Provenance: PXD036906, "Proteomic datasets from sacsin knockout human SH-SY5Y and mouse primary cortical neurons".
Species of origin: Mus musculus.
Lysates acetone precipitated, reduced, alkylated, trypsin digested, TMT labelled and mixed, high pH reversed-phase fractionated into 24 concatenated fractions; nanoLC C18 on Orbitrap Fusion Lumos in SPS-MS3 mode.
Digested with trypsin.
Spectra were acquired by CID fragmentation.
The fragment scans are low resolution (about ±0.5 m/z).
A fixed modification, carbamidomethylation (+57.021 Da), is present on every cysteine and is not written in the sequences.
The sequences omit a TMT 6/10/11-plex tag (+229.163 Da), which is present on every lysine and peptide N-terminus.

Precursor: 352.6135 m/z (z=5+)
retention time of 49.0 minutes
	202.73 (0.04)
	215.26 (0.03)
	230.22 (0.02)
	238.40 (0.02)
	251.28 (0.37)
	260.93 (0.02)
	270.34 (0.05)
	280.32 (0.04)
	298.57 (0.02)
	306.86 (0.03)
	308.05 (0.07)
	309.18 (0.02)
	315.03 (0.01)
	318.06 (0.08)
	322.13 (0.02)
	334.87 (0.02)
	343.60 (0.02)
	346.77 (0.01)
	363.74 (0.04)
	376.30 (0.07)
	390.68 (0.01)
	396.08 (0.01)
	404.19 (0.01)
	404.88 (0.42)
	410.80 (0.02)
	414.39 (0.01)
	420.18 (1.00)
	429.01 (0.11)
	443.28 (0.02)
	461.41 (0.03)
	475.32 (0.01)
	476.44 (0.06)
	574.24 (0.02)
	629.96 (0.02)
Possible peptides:
  RN[Deamidated]GLHLPEHVK, 95%
Modifications: deamidation on N2; Formula: C73[13C]8H133N21[15N]2O20; Theoretical neutral mass: 1758.0306 Da; Precursor mass error: +0.3 ppm; Cleavages seen: 6 of 10; Protein match: Neurolysin, mitochondrial (Nln, Q91YP2)
Assigned peaks: 420.18 (y5²⁺), 404.88 (b5²⁺), 251.28 (b2²⁺), 429.01 (b9³⁺), 318.06 (y6³⁺), 376.30 (y1), 476.44 (y6²⁺), 306.86 (y3²⁺), 461.41 (b6²⁺), 574.24 (b8²⁺)